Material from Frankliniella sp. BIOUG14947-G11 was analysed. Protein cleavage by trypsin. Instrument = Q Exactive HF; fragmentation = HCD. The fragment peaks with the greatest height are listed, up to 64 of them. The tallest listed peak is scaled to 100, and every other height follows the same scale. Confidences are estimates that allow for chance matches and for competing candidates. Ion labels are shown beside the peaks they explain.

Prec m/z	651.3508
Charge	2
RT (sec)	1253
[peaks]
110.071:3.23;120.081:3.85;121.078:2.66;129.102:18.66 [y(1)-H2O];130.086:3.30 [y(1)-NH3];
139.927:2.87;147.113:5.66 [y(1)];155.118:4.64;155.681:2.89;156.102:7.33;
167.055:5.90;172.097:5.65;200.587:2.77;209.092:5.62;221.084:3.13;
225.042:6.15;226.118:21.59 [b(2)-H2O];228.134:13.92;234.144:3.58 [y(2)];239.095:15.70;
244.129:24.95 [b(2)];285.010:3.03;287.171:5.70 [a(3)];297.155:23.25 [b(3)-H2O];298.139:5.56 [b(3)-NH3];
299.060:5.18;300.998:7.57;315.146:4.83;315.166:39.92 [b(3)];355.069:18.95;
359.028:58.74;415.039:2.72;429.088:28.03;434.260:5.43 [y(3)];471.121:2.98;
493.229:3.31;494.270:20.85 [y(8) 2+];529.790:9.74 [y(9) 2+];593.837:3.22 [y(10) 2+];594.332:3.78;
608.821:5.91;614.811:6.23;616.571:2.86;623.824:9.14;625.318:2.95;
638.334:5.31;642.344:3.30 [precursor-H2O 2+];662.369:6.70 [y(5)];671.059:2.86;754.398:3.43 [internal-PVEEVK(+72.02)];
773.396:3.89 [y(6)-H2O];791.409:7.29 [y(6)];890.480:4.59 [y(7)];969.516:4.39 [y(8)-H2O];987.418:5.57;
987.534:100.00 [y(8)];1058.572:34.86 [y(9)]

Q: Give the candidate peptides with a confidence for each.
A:
1. DKAPVEEVK(+72.02)SK, 0.90